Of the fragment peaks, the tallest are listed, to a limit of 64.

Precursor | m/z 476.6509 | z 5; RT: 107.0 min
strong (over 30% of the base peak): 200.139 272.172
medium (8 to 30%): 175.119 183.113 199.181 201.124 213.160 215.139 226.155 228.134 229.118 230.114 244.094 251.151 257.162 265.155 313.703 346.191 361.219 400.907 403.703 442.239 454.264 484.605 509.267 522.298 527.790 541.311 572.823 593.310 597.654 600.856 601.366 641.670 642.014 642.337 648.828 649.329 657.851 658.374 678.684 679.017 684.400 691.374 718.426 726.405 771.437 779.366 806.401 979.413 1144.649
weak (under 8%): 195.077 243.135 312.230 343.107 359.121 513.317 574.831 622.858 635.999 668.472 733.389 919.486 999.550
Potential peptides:
1. NITQDQDIHAVPKLDSKDVSR (99%)
Calculated monoisotopic mass: 2378.2190 Da | Error: -0.4 ppm | Backbone bonds with an ion: 10 of 20 | From protein: UPF0457 protein SAV2173 (SAV2173, Q931G8) | Order taken from the database: N1-I2, T3-Q4, D5-D7, H9-V11, P12-K13, S16-D18, V19-S20
Peak assignments:
y1 175.119
a2 200.139
b2 228.134
y4-NH3++ 230.114
y6++ 346.191
DQD internal 359.121
y3 361.219
y7++ 403.703
PKLD internal 454.264
y13+++ 484.605
y14+++ 522.298
y10++ 572.823
y17+++ 641.670
y6 691.374
y13++ 726.405
y7 806.401
y8 919.486

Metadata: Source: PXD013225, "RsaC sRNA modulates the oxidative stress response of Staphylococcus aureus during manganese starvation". Taxon: Staphylococcus aureus. The sample: material: cytoplasmic proteins; method: label-free nanoLC-MS/MS. Peptides were generated by digestion with trypsin.